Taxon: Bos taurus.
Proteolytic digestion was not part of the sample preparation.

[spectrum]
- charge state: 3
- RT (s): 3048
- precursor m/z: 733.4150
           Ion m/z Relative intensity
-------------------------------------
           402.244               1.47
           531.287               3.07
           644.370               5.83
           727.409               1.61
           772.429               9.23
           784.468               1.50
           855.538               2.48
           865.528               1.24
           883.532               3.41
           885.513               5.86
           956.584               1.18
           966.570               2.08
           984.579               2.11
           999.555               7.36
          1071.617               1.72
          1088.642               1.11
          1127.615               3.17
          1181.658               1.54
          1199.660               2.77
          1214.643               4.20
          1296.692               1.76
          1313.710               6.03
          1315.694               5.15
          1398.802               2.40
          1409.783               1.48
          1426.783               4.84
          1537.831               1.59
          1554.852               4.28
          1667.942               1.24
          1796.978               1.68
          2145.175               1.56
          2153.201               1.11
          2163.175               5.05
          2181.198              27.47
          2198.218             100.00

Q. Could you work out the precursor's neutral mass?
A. M = (m/z − 1.00728) × 3 = 2197.223 Da.

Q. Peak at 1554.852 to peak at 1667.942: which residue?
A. Observed difference: 113.090. Matching residue: leucine or isoleucine (L/I). Residue mass: 113.084.

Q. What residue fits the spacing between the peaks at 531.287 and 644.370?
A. A difference of 113.083 is observed; it matches leucine or isoleucine (L/I), residue mass 113.084.

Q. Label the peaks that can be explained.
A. 402.24 y3 +NLR, 531.29 y4 +E, 644.37 y5 +L, 772.43 y6 +Q, 885.51 y7 +L, 999.56 y8 +N, 1127.62 y9 +Q, 1214.64 y10 +S, 1315.69 y11 +T, 784.47 b7, 883.53 b8 +V, 984.58 b9 +T, 1071.62 b10 +S, 1199.66 b11 +Q, 1313.71 b12 +N, 1426.78 b13 +L, 1554.85 b14 +Q, 1667.94 b15 +L, 1796.98 b16 +E, 865.53 b8-18, 966.57 b9-18, 1181.66 b11-18, 1296.69 b12-17, 1409.78 b13-17, 1537.83 b14-17, 855.54 a8, 956.58 a9, 1398.80 a13, 727.41 prec-18^3, 2198.22 prec

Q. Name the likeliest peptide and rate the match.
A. GRLDKLTVTSQNLQLENLR
Chance of being right: 99%

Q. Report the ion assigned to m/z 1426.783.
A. Ion: b13. m/z: 1426.783. Corresponds to the first 13 residues (GRLDKLTVTSQNL), charge 1+.

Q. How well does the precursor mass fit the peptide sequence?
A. Theory gives m/z 733.4132; the error is then +2.4 ppm.

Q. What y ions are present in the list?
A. y3, y4, y5, y6, y7, y8, y9, y10 and y11.